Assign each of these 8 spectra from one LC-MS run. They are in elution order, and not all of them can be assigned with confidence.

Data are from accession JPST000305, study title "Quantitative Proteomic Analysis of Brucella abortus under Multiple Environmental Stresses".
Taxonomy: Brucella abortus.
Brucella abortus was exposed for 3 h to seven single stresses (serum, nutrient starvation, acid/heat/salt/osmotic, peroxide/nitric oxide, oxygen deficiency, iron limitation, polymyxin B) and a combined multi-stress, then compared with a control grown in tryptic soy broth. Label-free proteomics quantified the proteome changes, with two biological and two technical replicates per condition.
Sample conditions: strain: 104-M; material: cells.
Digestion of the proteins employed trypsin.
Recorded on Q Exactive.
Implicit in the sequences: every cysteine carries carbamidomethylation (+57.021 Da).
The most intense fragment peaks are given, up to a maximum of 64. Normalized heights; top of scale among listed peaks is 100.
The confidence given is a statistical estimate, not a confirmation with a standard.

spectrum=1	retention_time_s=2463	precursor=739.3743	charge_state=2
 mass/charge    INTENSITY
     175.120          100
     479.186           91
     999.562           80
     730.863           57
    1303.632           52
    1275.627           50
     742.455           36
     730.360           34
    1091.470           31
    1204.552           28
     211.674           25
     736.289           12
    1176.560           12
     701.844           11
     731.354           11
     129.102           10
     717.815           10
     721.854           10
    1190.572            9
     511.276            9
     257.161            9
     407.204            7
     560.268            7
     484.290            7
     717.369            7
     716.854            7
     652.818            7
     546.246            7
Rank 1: GVNADQEAGINIVR, carrying a sodium ion in place of a proton (+21.982 Da) at an undetermined site - low, 40%; alternatively none of these - low, 60%
Marked peaks: 129.102: a2, 175.120: y1, 257.161: y2-NH3, 479.186: b5, 484.290: y4-NH3, 560.268: y10-NH3^2+, 652.818: y12-NH3^2+, 701.844: y13-H2O^2+, 730.360: prec-H2O^2+, 730.863: prec-NH3^2+, 736.289: b7, 742.455: y7, 999.562: y9, 1091.470: b11, 1176.560: a12, 1190.572: y11-NH3, 1204.552: b12, 1275.627: a13, 1303.632: b13

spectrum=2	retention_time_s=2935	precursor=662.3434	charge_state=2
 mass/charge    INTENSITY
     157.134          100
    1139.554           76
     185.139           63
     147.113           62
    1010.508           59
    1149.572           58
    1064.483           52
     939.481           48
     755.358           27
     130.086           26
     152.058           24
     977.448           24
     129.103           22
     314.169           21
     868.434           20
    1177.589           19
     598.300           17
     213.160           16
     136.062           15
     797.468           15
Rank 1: ALEAALGEAESIK + a sodium ion in place of a proton (+21.982 Da) (site open) - high, 90%
Taxon: Brucella abortus
Marked peaks: 129.103: y1-H2O, 130.086: y1-NH3, 147.113: y1, 157.134: a2, 314.169: b3, 755.358: y7, 868.434: y8, 939.481: y9, 977.448: b10, 1010.508: y10, 1064.483: b11, 1139.554: y11, 1149.572: a12, 1177.589: b12

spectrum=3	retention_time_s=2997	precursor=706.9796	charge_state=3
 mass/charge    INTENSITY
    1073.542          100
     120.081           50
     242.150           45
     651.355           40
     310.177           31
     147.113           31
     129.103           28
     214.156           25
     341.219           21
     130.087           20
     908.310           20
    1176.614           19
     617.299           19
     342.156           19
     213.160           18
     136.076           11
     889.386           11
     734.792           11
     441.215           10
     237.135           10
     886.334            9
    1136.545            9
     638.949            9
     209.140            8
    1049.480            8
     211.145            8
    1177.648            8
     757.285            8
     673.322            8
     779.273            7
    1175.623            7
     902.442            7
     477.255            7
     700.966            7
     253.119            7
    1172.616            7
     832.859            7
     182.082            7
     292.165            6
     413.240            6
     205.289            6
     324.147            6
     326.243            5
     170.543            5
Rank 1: unidentified

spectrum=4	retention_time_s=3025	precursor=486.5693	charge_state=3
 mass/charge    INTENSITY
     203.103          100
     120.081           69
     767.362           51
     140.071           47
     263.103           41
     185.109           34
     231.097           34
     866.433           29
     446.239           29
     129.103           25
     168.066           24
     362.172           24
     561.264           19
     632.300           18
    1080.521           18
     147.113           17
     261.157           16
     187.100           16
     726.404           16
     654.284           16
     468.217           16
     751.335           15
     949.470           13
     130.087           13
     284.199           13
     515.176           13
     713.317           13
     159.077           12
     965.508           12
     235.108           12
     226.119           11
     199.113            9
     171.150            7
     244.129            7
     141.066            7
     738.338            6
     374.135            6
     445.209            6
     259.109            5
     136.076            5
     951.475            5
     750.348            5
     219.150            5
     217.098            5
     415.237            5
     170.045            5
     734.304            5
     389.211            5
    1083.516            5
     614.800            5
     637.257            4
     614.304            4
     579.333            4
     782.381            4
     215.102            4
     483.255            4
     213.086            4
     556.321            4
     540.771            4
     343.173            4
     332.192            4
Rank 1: TEFDVVLADGGANK and a sodium ion in place of a proton (+21.982 Da), position not fixed by the fragments - high, 90%
Taxon: Brucella abortus
Marked peaks: 120.081: imm(F), 129.103: y1-H2O, 130.087: y1-NH3, 147.113: y1, 203.103: a2, 213.086: b2-H2O, 215.102: internal-DV, 231.097: b2, 235.108: internal-FD-CO, 244.129: y2-NH3, 261.157: y2, 263.103: internal-FD, 284.199: internal-VLA, 332.192: y3, 362.172: internal-FDV, 389.211: y4, 446.239: y5, 483.255: y10^2+, 540.771: y11^2+, 614.304: y12^2+, 614.800: y12^2+ isotope, 637.257: y7-NH3, 654.284: y7, 750.348: y8-NH3, 767.362: y8, 866.433: y9, 965.508: y10, 1080.521: y11

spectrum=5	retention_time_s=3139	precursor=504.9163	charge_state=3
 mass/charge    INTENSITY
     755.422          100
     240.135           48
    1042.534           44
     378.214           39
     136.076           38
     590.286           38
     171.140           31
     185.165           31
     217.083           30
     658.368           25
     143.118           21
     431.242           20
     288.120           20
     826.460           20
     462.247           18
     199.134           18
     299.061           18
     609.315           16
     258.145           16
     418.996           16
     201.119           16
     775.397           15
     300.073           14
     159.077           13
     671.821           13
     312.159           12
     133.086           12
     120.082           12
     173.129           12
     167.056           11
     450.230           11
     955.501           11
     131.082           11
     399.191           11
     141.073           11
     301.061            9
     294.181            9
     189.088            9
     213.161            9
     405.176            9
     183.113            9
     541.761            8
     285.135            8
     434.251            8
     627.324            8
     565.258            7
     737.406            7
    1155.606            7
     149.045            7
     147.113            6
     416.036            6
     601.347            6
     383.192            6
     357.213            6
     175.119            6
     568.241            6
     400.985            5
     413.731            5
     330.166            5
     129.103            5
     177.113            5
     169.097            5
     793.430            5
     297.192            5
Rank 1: GIYPAVDPLDSTSR plus a sodium ion in place of a proton (+21.982 Da), site not determined - moderate, 75%; alternatively none of these - very low, 25%
Marked peaks: 136.076: imm(Y), 143.118: a2, 175.119: y1, 450.230: y4, 541.761: y10^2+, 565.258: y5, 590.286: y11^2+, 671.821: y12^2+, 775.397: y7

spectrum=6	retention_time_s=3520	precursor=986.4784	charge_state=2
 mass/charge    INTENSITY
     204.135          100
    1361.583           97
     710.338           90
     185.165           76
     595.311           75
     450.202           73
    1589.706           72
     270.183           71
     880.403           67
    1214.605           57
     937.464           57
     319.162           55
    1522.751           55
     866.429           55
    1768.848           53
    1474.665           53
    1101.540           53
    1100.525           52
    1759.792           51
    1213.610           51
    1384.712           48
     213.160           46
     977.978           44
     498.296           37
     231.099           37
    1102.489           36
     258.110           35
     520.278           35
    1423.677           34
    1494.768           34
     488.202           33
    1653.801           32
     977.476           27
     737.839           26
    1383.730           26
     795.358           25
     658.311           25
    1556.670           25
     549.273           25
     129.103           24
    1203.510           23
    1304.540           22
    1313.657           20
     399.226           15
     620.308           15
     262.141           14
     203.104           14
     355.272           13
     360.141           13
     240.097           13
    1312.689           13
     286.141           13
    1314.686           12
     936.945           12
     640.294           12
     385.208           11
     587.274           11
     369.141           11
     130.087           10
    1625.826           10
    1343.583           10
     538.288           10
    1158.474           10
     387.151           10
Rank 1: unassigned

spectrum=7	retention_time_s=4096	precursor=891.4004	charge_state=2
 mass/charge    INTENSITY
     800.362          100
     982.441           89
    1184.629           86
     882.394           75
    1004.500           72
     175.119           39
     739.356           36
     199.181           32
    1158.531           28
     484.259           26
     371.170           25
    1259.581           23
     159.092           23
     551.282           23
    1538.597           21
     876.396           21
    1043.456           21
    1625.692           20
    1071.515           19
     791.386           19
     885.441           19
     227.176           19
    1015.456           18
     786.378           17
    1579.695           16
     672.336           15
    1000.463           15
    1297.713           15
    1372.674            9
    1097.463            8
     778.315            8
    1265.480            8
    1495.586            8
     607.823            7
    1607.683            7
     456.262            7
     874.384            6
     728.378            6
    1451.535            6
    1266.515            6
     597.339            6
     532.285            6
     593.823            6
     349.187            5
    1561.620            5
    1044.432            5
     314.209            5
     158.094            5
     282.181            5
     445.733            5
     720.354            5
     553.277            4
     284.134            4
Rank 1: ILSWYDNEWGFSSR + a sodium ion in place of a proton (+21.982 Da) (site open) - high, 90%
Taxon: Brucella abortus
Marked peaks: 158.094: y1-NH3, 159.092: imm(W), 175.119: y1, 199.181: a2, 227.176: b2, 314.209: b3, 349.187: y3, 553.277: y5, 739.356: y6, 778.315: y12^2+, 800.362: b6, 882.394: prec-H2O^2+, 982.441: y8, 1015.456: a8, 1043.456: b8, 1265.480: y10-NH3, 1538.597: y12-NH3, 1579.695: a13, 1607.683: b13

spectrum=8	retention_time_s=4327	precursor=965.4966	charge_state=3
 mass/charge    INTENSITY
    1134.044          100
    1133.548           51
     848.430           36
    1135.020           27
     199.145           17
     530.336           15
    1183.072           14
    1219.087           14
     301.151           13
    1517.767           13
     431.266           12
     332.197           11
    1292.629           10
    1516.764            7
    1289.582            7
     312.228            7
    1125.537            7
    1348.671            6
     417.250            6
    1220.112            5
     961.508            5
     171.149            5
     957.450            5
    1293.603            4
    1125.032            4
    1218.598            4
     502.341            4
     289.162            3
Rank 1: none found